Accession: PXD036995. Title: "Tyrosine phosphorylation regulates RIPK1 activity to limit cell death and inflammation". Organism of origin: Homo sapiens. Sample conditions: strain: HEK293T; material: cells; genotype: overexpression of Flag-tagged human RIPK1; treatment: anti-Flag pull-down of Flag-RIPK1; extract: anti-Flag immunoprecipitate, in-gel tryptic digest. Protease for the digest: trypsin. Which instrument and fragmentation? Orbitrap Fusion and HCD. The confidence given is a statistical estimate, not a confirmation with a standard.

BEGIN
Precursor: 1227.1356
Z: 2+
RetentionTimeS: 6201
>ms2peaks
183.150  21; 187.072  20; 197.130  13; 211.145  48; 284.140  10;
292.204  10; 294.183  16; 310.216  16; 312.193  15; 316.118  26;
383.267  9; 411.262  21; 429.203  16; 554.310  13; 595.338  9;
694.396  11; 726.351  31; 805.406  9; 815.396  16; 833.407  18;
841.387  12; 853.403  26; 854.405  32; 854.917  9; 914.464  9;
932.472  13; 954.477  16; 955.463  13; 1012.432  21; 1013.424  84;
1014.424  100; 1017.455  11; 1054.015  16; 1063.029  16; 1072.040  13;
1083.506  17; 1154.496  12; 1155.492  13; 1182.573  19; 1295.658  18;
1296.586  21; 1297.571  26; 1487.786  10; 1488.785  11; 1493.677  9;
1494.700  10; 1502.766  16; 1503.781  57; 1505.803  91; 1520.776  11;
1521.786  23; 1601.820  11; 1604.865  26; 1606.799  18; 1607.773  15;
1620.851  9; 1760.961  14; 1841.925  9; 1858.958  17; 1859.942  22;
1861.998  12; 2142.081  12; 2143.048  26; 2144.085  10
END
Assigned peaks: {"554.31": "y5", "726.35": "y7", "841.39": "y8", "954.48": "y9", "1083.51": "y10", "1182.57": "y11", "1295.66": "y12", "1521.79": "y14", "1620.85": "y15", "187.07": "b2", "316.12": "b3", "429.20": "b4", "833.41": "b8", "932.47": "b9", "1503.78": "y14-H2O", "815.40": "b8-H2O", "914.46": "b9-H2O", "805.41": "a8", "312.19": "int VVP[+15.9949]"}
Candidate peptides:
* GEELFTGVVP[+15.9949]ILVELDGDVNGHK | fair
Measured neutral mass: 2452.257 Da